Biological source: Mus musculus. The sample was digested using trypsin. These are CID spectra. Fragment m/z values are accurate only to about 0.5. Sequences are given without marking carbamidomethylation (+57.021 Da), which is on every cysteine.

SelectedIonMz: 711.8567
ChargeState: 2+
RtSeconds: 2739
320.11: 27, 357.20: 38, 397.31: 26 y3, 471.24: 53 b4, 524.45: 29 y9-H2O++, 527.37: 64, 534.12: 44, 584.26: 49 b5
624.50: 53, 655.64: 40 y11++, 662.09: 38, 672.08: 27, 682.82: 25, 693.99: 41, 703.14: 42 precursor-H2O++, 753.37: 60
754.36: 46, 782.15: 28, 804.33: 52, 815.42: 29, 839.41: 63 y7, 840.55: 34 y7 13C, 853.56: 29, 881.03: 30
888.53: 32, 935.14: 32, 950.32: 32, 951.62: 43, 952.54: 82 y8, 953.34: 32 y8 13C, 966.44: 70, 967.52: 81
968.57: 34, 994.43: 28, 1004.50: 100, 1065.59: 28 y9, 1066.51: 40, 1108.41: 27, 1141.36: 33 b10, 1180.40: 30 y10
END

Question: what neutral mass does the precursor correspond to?
1421.699 Da, obtained as 2 × (m/z − 1.00728).

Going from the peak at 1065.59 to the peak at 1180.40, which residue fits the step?
The gap is 114.81, which matches aspartate (D), residue mass 115.03.

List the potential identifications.
LEDLLQDAQDEK[Label:13C(6)] - 0.99

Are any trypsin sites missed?
The peptide contains none.

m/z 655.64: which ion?
What appears at m/z 655.64 is y11++, namely the last 11 residues (EDLLQDAQDEK), charge 2+.